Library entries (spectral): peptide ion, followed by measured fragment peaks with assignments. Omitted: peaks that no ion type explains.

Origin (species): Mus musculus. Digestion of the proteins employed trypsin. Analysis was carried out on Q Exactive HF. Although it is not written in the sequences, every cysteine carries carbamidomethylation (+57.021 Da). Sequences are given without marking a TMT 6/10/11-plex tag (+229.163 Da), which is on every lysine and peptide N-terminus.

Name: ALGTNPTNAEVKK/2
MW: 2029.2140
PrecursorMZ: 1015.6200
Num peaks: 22
230.170 100 whole tag
273.213 19 a1
301.208 42 b1
376.276 24 y1
386.297 9 a2
414.292 19 b2
471.314 15 b3
544.367 8 a4
572.362 15 b4
658.410 6 a5
668.394 3 b5-H2O
672.919 6 y8²⁺
686.405 32 b5
733.534 15 y2
832.606 12 y3
961.646 7 y4
1007.102 3 precursor-NH3²⁺
1032.677 9 y5
1146.724 7 y6
1198.619 7 b10
1247.763 3 y7
1344.822 16 y8
Match probability: 99%

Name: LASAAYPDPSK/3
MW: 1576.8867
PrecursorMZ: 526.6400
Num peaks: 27
136.076 99 immonium Y
157.097 4 PS-CO internal
185.092 25 PS internal
213.088 26 PD internal
230.171 57 whole tag
280.684 19 y3²⁺
315.260 12 a1
343.254 23 b1
376.276 40 y1
386.297 4 a2
414.292 21 b2
463.309 57 y2
473.330 7 a3
483.314 10 b3-H2O
501.324 52 b3
542.353 6 y3-H2O
543.331 5 y3-NH3
544.367 22 a4
554.352 14 b4-H2O
560.362 100 y3
572.362 86 b4
615.404 16 a5
643.399 77 b5
675.389 8 y4
772.440 4 y5
778.469 7 a6
806.463 6 b6
Match probability: 99%

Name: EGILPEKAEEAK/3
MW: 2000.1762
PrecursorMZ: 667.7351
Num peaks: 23
102.056 5 immonium E
230.171 100 whole tag
331.219 10 a1
359.213 17 b1
376.276 27 y1
416.235 26 b2
447.315 13 y2
501.324 23 a3
529.319 39 b3
559.330 5 y3-NH3
567.352 8 y6²⁺
576.357 10 y3
613.381 5 b7²⁺
614.406 5 a4
642.404 27 b4
680.399 23 y8²⁺
705.399 7 y4
713.425 6 b9²⁺
736.939 5 y9²⁺
776.436 12 y5
777.941 5 b10²⁺
868.497 5 b6
1359.792 7 y8
Match probability: 99%

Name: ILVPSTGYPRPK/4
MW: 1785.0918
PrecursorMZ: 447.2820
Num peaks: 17
136.076 29 immonium Y
230.171 100 whole tag
315.260 32 a1
343.255 89 b1
355.233 10 y4-NH3²⁺
363.745 10 y4²⁺
376.276 27 y1
428.344 11 a2
456.339 98 b2
473.329 47 y2
473.788 17 y6²⁺
524.313 13 y7²⁺
527.412 6 a3
555.408 29 b3
567.828 36 y8²⁺
616.357 14 y9²⁺
709.458 13 y4-NH3
Match probability: 99%

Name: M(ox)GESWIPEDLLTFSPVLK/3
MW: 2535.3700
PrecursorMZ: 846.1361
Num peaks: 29
120.081 22 immonium F
159.092 7 immonium W
169.134 12 PV-CO internal
197.129 11 PV internal
199.108 9 PE-CO internal
227.103 16 PE internal
230.171 38 whole tag
342.130 100 PED internal
376.276 59 y1
455.215 18 IPED internal
489.361 55 y2
499.272 7 b3-CH4SO
563.271 9 b3
586.305 15 b4-CH4SO
588.429 13 y3
650.303 17 b4
685.482 73 y4
772.386 38 b5-CH4SO
772.513 31 y5
808.387 15 a5
818.371 8 b5-H2O
836.383 51 b5
885.469 43 b6-CH4SO
919.584 12 y6
921.475 11 a6
949.467 66 b6
1020.631 9 y7
1226.593 10 b9-CH4SO
1290.588 8 b9
Match probability: 99%